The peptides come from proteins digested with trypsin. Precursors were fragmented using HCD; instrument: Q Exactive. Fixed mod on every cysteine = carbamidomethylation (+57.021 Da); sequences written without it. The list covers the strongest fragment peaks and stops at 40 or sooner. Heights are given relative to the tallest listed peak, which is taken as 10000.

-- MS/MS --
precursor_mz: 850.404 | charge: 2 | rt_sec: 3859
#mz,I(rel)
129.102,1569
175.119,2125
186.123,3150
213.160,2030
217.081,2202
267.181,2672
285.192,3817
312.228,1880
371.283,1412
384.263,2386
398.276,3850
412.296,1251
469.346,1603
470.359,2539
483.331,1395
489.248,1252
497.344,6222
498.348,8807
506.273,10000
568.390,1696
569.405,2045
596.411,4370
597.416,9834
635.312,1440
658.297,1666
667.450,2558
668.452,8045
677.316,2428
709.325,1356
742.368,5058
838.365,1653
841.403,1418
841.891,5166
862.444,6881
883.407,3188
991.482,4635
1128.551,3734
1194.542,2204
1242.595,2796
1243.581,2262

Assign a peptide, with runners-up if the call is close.
1) TDIQNHEGGLEPFSR (very high, 99%)

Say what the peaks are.
mz,ion
175.12,y(1)
217.08,b(2)
489.25,y(4)-NH3
506.27,y(4)
635.31,y(5)
677.32,y(12)-NH3 2+
709.33,b(6)
742.37,y(13) 2+
838.37,b(7)
841.40,precursor-H2O 2+
841.89,precursor-NH3 2+
862.44,y(8)
991.48,y(9)
1128.55,y(10)
1194.54,b(11)
1242.60,y(11)

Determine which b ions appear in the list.
b2, b6, b7 and b11.